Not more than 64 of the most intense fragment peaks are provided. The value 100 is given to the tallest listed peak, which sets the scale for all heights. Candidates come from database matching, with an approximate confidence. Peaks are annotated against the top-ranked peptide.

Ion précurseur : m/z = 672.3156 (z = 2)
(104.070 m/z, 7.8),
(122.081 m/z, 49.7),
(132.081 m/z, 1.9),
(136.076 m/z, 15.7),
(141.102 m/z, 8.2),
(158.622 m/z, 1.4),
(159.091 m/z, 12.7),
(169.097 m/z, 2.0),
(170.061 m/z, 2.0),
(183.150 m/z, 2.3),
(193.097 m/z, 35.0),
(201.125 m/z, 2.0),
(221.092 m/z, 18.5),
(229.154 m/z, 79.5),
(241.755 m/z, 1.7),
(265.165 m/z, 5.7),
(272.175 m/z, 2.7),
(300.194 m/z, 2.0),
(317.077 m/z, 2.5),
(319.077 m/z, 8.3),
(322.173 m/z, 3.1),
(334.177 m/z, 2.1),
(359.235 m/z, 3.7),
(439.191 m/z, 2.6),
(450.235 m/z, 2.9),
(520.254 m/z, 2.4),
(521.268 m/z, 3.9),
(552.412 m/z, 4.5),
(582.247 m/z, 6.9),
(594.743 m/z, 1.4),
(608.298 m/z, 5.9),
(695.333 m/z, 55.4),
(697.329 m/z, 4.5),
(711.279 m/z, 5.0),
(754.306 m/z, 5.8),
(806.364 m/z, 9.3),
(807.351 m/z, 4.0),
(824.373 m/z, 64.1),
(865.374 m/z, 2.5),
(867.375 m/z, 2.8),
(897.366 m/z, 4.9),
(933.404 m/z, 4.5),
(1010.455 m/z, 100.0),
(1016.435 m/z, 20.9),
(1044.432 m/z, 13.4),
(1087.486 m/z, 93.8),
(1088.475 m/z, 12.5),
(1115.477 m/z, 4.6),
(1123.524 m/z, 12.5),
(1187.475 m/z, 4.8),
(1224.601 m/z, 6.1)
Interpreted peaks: nothing assigned
Proposed sequence: no peptide assigned

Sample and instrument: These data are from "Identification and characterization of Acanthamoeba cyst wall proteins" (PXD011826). Species sampled: Acanthamoeba castellanii str. Neff. Sample details: strain: Neff; material: purified mature cyst walls. The proteins underwent chymotrypsin digestion.